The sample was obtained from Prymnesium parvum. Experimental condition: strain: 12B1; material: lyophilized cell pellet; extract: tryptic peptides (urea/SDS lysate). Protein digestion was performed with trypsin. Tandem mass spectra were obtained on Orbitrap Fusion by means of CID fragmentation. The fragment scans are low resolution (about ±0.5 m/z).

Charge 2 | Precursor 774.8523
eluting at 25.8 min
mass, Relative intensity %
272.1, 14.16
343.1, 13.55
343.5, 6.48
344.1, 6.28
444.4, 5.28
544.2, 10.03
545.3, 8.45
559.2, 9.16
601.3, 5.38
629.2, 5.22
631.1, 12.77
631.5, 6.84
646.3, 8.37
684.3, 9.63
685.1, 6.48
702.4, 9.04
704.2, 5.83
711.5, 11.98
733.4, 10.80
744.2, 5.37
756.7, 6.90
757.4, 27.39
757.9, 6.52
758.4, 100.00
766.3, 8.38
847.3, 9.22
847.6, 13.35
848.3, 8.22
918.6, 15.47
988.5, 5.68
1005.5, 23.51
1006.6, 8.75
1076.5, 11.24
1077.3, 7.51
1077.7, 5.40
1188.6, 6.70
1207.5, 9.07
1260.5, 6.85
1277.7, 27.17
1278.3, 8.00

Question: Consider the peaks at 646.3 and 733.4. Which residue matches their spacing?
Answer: The gap comes to 87.1. The residue that fits is serine (S), residue mass 87.0.

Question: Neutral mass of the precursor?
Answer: 1547.690 Da = 2 × (m/z − 1.00728).

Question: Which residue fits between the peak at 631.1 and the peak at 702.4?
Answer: The observed gap, 71.3, agrees with the residue mass of alanine (A), 71.0.

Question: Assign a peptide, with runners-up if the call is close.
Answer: AAQAMASANSSSEAPR 0.99

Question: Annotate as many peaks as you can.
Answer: 272.1 = y2 | 343.1 = y3 | 559.2 = y5 | 646.3 = y6 | 733.4 = y7 | 847.3 = y8 | 918.6 = y9 | 1005.5 = y10 | 1076.5 = y11 | 1207.5 = y12 | 1278.3 = y13 | 544.2 = b6 | 631.1 = b7 | 702.4 = b8 | 1277.7 = b14 | 629.2 = y6-NH3 | 988.5 = y10-NH3 | 684.3 = b8-H2O | 1188.6 = b13-H2O | 1006.6 = y10 isotope